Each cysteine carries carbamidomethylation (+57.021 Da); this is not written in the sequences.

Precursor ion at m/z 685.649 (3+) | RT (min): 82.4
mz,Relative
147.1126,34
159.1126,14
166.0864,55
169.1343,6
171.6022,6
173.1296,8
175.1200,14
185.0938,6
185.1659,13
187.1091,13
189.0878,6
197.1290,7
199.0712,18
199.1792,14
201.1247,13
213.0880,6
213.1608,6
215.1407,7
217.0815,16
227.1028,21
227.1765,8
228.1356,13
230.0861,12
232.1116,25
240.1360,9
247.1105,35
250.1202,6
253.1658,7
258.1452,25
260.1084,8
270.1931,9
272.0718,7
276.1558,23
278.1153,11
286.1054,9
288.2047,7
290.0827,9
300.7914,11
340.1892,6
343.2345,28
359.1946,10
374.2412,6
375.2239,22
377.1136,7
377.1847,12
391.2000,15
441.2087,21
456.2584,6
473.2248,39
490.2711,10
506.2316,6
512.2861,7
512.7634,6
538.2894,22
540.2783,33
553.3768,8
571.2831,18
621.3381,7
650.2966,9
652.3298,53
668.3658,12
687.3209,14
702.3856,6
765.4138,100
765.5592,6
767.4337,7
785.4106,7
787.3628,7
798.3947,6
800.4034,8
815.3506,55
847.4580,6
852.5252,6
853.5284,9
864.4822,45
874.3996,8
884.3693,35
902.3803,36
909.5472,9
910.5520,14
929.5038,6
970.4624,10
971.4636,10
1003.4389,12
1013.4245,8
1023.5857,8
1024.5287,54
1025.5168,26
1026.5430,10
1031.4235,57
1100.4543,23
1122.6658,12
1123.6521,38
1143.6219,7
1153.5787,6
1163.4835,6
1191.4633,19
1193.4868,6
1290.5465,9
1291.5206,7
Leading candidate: LRGEDDESECVINYVEK - 99%
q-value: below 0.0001
Species: Rattus norvegicus
Residues whose order the peaks leave open: L1-R2, G3-E4, D6-E7
Peak identities: {"y1": 147.1126, "internal VI-28": 185.1659, "internal ES-28": 189.0878, "internal ES-18": 199.0712, "internal VI": 213.1608, "internal ES": 217.0815, "internal IN": 228.1356, "internal CV-28": 232.1116, "internal NY-28": 250.1202, "b2-17": 253.1658, "y2-18": 258.1452, "internal CV": 260.1084, "b2": 270.1931, "internal EC-18": 272.0718, "y2": 276.1558, "internal NY": 278.1153, "internal EC": 290.0827, "y3": 375.2239, "internal SEC": 377.1136, "internal NYV": 377.1847, "internal INY": 391.2000, "b4": 456.2584, "y8^2": 512.7634, "y4": 538.2894, "b5": 571.2831, "y5": 652.3298, "y6": 765.4138, "a7": 787.3628, "b7": 815.3506, "y7-17": 847.4580, "y7": 864.4822, "b8-18": 884.3693, "b8": 902.3803, "a9": 1003.4389, "b9-18": 1013.4245, "y8": 1024.5287, "b9": 1031.4235, "y9": 1153.5787, "b10": 1191.4633, "b11": 1290.5465}

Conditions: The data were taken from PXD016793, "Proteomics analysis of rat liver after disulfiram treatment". The sample was taken from Rattus norvegicus. Recorded for this sample: strain: Sprague-Dawley; material: liver; treatment: disulfiram; dose: 100 mg/kg body weight; medium: standard diet; time: 12 weeks. The proteins had been digested by trypsin. Instrument and fragmentation method: Q Exactive, HCD.